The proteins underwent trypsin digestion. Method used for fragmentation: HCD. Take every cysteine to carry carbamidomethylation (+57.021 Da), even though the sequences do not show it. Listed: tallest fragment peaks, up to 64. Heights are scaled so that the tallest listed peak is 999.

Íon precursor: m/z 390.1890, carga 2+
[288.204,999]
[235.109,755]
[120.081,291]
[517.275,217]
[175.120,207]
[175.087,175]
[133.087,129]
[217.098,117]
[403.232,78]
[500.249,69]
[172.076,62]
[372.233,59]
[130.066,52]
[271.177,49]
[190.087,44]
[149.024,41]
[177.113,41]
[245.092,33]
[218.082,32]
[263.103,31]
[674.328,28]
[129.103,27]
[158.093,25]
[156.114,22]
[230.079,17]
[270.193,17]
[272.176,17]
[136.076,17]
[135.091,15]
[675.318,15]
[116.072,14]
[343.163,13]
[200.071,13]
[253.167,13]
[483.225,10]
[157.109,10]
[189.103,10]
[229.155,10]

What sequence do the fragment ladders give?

Precursor: m/z 390.1890; charge: 2+; neutral mass: 778.363 Da.

y fragments, read from the C-terminus, starting with one water and one proton (19.018):
y1 175.120: +156.102 = R
y2 288.204: +113.084 = L/I
y3 403.232: +115.028 = D
y4 517.275: +114.043 = N
What is left from the last y ion to MH+: 262.10 = a gap consistent with D + F, or M + M

What the steps support is [gap 262.10]NDLR; they leave the rest open. L stands for leucine or isoleucine, which have the same mass.

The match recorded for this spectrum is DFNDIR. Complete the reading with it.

DF accounts for the 262.10 gap (calc. 262.095).
The peptide's calculated mass is 778.361 Da.

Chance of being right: 0.95
Ion assignments: 175.12 is y1 | 288.20 is y2 | 403.23 is y3 | 517.28 is y4 | 263.10 is b2 | 157.11 is y1-18 | 158.09 is y1-17 | 270.19 is y2-18 | 271.18 is y2-17 | 500.25 is y4-17 | 245.09 is b2-18 | 235.11 is a2 | 230.08 is internal-ND | 343.16 is internal-NDI | 120.08 is F immonium